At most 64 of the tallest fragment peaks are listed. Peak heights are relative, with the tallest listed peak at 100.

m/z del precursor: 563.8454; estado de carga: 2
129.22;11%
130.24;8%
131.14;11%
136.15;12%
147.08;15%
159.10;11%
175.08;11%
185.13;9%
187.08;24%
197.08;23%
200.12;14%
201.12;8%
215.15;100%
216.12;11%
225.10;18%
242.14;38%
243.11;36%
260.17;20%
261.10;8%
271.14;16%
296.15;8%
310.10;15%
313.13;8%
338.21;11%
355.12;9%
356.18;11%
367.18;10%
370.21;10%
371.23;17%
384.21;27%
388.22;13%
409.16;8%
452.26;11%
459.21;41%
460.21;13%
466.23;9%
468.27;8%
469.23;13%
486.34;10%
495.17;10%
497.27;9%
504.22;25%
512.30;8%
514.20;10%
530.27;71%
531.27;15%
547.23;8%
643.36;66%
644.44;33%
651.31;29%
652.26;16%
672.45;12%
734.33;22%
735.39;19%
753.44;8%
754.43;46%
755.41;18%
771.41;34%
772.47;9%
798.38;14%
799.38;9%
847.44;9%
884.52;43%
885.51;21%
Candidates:
1. EILQLAAQLK (confidence 0.99)
PTMs: none
Elemental formula: C51H91N13O15
Calculated mass: 1125.6758 Da
Intensity explained: 58%
Protein: Ornithine carbamoyltransferase (Tery_1323, Q116D0)
Taxon: Trichodesmium erythraeum
Neutral mass: 1125.676 Da
Assignments: 147.08 y1+, 215.15 a2+, 225.10 b2-H2O+, 242.14 y2-H2O+, 260.17 y2+, 313.13 y6-H2O++, 338.21 b3-H2O+, 356.18 b3+, 370.21 y3-H2O+, 371.23 y3-NH3+, 388.22 y3+, 459.21 y4+, 460.21 y4+ 13C, 466.23 b4-H2O+, 530.27 y5+, 531.27 y5+ 13C, 643.36 y6+, 644.44 y6+ 13C, 651.31 b6-NH3+, 754.43 y7-NH3+, 755.41 y7-NH3+ 13C, 771.41 y7+, 772.47 y7+ 13C, 884.52 y8+, 885.51 y8+ 13C

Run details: The material is from Trichodesmium erythraeum IMS101. The proteins had been digested by trypsin. Instrument of acquisition: Orbitrap Fusion. Expect fragment mass errors of up to 0.5 m/z.